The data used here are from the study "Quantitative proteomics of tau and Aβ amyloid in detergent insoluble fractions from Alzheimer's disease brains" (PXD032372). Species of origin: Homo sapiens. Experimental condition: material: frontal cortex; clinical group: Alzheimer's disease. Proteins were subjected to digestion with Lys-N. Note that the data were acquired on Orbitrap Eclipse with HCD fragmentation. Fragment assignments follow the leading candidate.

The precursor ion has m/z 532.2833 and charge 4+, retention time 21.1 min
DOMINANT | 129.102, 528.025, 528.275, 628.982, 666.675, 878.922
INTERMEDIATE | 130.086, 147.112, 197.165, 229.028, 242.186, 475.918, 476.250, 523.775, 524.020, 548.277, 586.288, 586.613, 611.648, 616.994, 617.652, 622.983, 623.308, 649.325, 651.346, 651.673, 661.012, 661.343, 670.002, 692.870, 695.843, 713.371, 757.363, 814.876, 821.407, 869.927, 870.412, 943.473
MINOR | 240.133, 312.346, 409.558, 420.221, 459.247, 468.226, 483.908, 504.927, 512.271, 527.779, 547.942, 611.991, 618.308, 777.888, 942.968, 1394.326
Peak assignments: 147.112 -> y1 | 713.371 -> y11²⁺ | 475.918 -> y11³⁺ | 777.888 -> y12²⁺ | 821.407 -> y13²⁺ | 547.942 -> y13³⁺ | 878.922 -> y14²⁺ | 586.288 -> y14³⁺ | 942.968 -> y15²⁺ | 628.982 -> y15³⁺ | 666.675 -> y16³⁺ | 242.186 -> b2 | 616.994 -> b15³⁺ | 129.102 -> y1-H2O | 130.086 -> y1-NH3 | 548.277 -> y8-NH3²⁺ | 870.412 -> y14-NH3²⁺ | 527.779 -> parent-H2O⁴⁺ | 528.025 -> parent-NH3⁴⁺ | 476.250 -> y11³⁺ isotope | 528.275 -> parent-NH3⁴⁺ isotope | 943.473 -> y15²⁺ isotope
Interpretation: KLKDSEAELQRRHEQMK
How sure: 99%
Modifications: none; Elemental formula: C88H152N30O29S; Precursor mass error: -1.0 ppm; Backbone bonds with an ion: 8 of 16; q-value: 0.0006; Order not fixed by the main ion series: A7-Q15